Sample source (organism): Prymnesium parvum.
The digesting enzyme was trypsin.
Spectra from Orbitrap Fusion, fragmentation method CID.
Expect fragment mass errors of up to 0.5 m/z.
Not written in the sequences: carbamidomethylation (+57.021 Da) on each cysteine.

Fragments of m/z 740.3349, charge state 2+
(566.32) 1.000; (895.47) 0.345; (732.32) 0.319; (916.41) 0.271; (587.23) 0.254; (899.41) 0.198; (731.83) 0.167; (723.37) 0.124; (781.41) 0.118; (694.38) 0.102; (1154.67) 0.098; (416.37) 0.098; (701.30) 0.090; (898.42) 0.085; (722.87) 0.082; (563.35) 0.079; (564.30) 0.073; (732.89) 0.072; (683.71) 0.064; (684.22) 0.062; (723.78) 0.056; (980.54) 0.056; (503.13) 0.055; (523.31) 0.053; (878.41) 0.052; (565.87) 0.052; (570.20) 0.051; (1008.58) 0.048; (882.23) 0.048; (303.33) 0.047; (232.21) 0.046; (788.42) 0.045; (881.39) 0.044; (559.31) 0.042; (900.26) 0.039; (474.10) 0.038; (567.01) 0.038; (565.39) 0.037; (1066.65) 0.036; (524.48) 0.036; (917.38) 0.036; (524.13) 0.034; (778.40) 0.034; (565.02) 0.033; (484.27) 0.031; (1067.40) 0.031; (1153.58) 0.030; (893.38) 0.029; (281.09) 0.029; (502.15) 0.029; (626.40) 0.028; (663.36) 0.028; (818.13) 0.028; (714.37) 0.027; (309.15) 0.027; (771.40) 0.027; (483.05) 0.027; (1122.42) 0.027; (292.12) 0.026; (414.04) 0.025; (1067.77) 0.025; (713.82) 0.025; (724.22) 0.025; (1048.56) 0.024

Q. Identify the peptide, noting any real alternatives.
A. NPDSSSDDVFLAGR [high]

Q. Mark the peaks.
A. 232.21 y2 | 303.33 y3 | 309.15 b3-H2O | 414.04 b4 | 416.37 y4 | 483.05 b5-H2O | 484.27 b5-NH3 | 563.35 y5 | 570.20 b6-H2O | 732.32 parent-NH3(2+) | 818.13 b8 | 899.41 b9-H2O | 1048.56 y10-H2O | 1066.65 y10 | 1153.58 y11

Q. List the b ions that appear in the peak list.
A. b4 and b8.

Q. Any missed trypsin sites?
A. No missed cleavages.

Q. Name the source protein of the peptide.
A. Calmodulin (AB1Y20_003034, A0AB34JAQ5), residues 33 to 46.

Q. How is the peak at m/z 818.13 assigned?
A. m/z 818.13 is due to b8, that is, the first 8 residues (NPDSSSDD), charge 1+.